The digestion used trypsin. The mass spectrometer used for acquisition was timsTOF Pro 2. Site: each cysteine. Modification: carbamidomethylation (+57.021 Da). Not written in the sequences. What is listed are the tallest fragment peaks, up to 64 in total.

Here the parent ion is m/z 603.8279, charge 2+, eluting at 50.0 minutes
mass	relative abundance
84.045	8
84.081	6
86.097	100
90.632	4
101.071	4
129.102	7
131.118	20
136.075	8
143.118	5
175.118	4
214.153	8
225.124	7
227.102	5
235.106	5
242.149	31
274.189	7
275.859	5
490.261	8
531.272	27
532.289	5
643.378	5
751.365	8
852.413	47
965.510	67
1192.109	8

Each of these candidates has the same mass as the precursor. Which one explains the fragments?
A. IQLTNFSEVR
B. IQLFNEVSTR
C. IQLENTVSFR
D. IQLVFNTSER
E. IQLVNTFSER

The answer is A. Tally of matched b and y ions: 7 for A, 4 for B, 4 for C, 4 for D and 4 for E.

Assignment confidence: secure, 99%
Peak assignments:
| m/z | ion |
|---|---|
| 84.05 | imm E-H2O |
| 86.10 | imm L/I |
| 101.07 | imm Q |
| 175.12 | y1 |
| 214.15 | a2 |
| 225.12 | b2-NH3 |
| 235.11 | internal FS |
| 242.15 | b2 |
| 274.19 | y2 |
| 490.26 | y4 |
| 751.37 | y6 |
| 852.41 | y7 |
| 965.51 | y8 |